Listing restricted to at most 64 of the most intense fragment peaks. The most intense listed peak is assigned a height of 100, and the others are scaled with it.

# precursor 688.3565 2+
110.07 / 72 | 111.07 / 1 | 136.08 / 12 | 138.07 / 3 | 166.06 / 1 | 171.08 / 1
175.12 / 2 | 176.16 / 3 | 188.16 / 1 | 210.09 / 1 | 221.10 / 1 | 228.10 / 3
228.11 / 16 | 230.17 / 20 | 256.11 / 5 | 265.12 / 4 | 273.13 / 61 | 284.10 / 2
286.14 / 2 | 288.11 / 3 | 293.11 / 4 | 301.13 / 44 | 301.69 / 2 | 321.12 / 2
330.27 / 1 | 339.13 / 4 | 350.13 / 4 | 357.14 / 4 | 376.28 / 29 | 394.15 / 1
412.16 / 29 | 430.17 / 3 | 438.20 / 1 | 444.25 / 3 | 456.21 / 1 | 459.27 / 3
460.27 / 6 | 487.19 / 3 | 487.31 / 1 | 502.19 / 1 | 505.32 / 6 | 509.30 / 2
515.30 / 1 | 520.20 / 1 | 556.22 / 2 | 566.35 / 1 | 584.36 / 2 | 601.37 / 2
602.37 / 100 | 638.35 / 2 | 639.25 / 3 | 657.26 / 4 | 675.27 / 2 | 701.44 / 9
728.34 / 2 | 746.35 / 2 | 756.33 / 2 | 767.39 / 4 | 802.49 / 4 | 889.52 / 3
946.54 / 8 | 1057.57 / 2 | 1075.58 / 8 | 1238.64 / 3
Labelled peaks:
376.28	y1+ +K[TMT6plex]
505.32	y2+ +E
602.37	y3+ +P
701.44	y4+ +V
802.49	y5+ +T
889.52	y6+ +S
946.54	y7+ +G
1075.58	y8+ +E
1238.64	y9+ +Y
301.13	b2+ +HY
430.17	b3+ +E
487.19	b4+ +G
675.27	b6+ +ST
487.31	y2-H2O+
584.36	y3-H2O+
1057.57	y8-H2O+
412.16	b3-H2O+
556.22	b5-H2O+
657.26	b6-H2O+
756.33	b7-H2O+
273.13	a2+
265.12	int YE-CO
293.11	int YE
350.13	int YEG
110.07	Imm-H
136.08	Imm-Y
230.17	cleaved tag
111.07	Imm-H M+1
Sequence: HYEGSTVPEK[TMT6plex]
Reliability: confident
Also possible: none in contention
PTMs: a TMT 6/10/11-plex tag on K10
Molecular formula: C58[13C]4H95N14[15N]O20
Calculated mass: 1374.6982 Da
Matched intensity: 82%
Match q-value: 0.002
Source protein: Haptoglobin (HP, P00738)
Protein positions: 312-321

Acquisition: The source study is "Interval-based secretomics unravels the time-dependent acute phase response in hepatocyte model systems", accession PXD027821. Species sampled: Homo sapiens. Peptides were produced with trypsin as the protease. The instrument was Q Exactive.